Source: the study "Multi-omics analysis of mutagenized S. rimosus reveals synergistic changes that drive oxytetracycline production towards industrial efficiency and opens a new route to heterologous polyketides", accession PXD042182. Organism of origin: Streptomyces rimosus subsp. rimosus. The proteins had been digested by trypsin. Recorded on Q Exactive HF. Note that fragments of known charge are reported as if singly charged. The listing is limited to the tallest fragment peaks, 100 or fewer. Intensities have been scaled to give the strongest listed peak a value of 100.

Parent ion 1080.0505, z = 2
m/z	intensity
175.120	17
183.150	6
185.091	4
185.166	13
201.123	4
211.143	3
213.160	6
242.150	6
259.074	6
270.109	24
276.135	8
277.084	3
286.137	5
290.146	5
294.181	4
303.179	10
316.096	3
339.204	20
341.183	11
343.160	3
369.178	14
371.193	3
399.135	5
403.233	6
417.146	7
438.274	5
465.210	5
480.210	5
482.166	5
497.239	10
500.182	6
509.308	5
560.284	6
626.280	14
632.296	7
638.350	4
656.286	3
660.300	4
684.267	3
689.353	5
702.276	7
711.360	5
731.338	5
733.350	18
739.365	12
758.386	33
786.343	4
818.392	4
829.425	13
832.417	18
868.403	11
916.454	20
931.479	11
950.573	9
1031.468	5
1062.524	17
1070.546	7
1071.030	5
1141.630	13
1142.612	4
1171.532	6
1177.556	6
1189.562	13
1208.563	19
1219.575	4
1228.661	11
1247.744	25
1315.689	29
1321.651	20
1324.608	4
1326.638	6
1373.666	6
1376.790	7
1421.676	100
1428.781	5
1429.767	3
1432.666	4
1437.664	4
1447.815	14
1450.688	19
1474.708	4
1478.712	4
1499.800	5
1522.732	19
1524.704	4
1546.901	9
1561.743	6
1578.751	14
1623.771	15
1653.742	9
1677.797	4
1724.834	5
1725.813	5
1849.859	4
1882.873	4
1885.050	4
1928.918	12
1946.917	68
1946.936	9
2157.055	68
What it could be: {"AVAAAEM[Oxidation]AISSPLLEASIDGAR": 0.90}
Molecular formula: C91H155N25O33S
Calculated monoisotopic mass: 2158.0940 Da
Precursor mass error: -3.5 ppm
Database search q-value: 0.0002
Species: Streptomyces rimosus
Observed mass: 2158.086 Da
Order taken from the database: A1-A3, A4-M7, P12-L13, A16-D19, G20-A21
Assignments:
175.12  y(1)
242.15  b(3)
303.18  y(3)
660.30  b(7)
689.35  y(7)
731.34  b(8)
818.39  y(8)
931.48  y(9)
1071.03  precursor-H2O++
1141.63  y(11)
1228.66  y(12)
1315.69  y(13)
1428.78  y(14)
1499.80  y(15)